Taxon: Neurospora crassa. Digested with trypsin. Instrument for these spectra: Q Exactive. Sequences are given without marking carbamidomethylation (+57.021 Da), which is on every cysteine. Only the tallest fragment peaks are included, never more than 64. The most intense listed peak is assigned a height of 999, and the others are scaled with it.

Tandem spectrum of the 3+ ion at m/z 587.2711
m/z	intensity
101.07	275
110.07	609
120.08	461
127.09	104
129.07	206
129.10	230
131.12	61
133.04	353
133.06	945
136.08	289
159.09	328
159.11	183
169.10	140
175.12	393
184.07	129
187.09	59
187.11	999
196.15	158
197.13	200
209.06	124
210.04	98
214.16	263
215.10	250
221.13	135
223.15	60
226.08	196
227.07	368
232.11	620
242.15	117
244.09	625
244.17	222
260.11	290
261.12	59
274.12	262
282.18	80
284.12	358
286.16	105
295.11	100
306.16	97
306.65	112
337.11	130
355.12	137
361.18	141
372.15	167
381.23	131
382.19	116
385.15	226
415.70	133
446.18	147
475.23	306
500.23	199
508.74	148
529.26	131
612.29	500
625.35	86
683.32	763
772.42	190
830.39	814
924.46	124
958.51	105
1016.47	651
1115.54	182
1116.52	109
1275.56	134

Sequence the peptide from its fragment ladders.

The precursor, m/z 587.2711 with charge state 3+, has neutral mass 1758.791 Da.

y-ion series, C-terminus onward, starting at 19.018 (water plus a proton):
y1 175.12: +156.10 = R
y? 361.18: +186.06 = a gap that fits W, or A + D, or E + G (order open)
y? 475.23: +114.05 = N
y? 612.29: +137.06 = H
y? 683.32: +71.03 = A
y? 830.39: +147.07 = F
y? 1016.47: +186.08 = W
y? 1115.54: +99.07 = V
y? 1275.56: +160.02 = C(+57.02)
Spacing between the final y ion and MH+: 484.24 = a gap that this step does not resolve

b series from the N-terminal end, starting value H+ (1.007):
b2 244.09: +243.08 = a gap that fits D + Q, or E + N, or G + W (order open)
b3 372.15: +128.06 = Q

From b 372.15, y 1275.56 and the neutral mass: 113.10 = L/I

From these steps alone: <243.08>QLCVWFAHN<186.06>R. Each L may be isoleucine.

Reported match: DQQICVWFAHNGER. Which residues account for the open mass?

DQ accounts for the 243.08 gap (calc. 243.086).
GE accounts for the 186.06 gap (calc. 186.064).
Total: 1758.790 Da calculated, 1758.791 Da from the precursor.

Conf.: secure
Labelled peaks: 830.39 [y(7)], 683.32 [y(6)], 1016.47 [y(8)], 244.09 [b(2)], 232.11 [CV-CO internal], 110.07 [imm(H)], 612.29 [y(5)], 120.08 [imm(F)], 175.12 [y(1)], 227.07 [b(2)-NH3], 133.04 [imm(C(cam))], 159.09 [imm(W)], 475.23 [y(4)], 260.11 [CV internal], 101.07 [imm(Q)], 214.16 [QI-CO internal], 274.12 [IC internal], 500.23 [y(8)-NH3²⁺], 226.08 [b(2)-H2O], 1115.54 [y(9)], 372.15 [b(3)], 508.74 [y(8)²⁺], 446.18 [CVW internal], 361.18 [y(3)], 355.12 [b(3)-NH3], 1275.56 [y(10)], 415.70 [y(7)²⁺], 242.15 [QI internal], 306.65 [y(5)²⁺], 286.16 [VW internal]